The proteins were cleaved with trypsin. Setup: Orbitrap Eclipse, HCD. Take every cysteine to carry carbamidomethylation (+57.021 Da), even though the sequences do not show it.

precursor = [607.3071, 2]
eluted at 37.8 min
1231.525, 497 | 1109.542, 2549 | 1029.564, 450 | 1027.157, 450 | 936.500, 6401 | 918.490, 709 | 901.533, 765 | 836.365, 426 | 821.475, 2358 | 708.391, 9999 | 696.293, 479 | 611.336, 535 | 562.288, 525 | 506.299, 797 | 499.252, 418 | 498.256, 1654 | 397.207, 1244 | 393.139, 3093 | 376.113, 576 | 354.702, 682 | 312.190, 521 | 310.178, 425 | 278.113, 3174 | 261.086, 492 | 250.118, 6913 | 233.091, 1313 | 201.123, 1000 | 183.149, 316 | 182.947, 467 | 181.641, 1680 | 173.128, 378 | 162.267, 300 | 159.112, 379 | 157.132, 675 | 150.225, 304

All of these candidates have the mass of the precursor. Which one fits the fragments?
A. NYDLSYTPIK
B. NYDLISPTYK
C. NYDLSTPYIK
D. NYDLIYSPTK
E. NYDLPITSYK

E. The counts of b and y ions that match are 6 for A, 7 for B, 6 for C, 6 for D and 10 for E.

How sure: near certain
Peak labels: y2 +YK = 310.178, y3 +S = 397.207, y4 +T = 498.256, y5 +I = 611.336, y6 +P = 708.391, y6++ = 354.702, y7 +L = 821.475, y8 +D = 936.500, b2 +NY = 278.113, b3 +D = 393.139, y8-H2O = 918.490, b2-NH3 = 261.086, b3-NH3 = 376.113, a2 = 250.118, int PIT = 312.190, int PITSY = 562.288